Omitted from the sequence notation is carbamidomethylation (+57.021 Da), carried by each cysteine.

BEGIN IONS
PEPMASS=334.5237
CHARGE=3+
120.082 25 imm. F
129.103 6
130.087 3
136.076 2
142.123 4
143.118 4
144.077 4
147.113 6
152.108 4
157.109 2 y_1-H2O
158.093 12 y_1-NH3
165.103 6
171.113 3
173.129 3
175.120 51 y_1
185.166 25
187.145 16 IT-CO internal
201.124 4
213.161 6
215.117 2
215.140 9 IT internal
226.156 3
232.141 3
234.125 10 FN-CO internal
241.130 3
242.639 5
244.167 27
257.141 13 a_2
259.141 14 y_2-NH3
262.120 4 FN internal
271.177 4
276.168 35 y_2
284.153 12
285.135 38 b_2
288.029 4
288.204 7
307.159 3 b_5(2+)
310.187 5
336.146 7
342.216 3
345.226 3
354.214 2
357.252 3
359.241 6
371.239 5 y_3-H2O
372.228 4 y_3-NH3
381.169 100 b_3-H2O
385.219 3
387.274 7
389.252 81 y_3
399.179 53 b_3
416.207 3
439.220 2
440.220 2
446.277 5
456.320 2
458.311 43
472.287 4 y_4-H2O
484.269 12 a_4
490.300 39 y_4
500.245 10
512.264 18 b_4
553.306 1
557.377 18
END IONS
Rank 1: HFNITLTR
Confidence: 0.99
Precursor error: +3.8 ppm; Neutral mass: 1000.549 Da; Residues the ladder does not order: H1-F2

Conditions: In terms of species, the sample is from Arabidopsis thaliana. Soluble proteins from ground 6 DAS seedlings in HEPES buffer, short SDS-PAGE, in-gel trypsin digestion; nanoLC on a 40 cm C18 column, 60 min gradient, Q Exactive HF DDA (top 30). Experimental condition: strain: Col-0; genotype: wild type; material: seedlings (cotyledons); treatment: lincomycin; time: 6 days after sowing; extract: soluble protein fraction. Proteolysis was carried out with trypsin.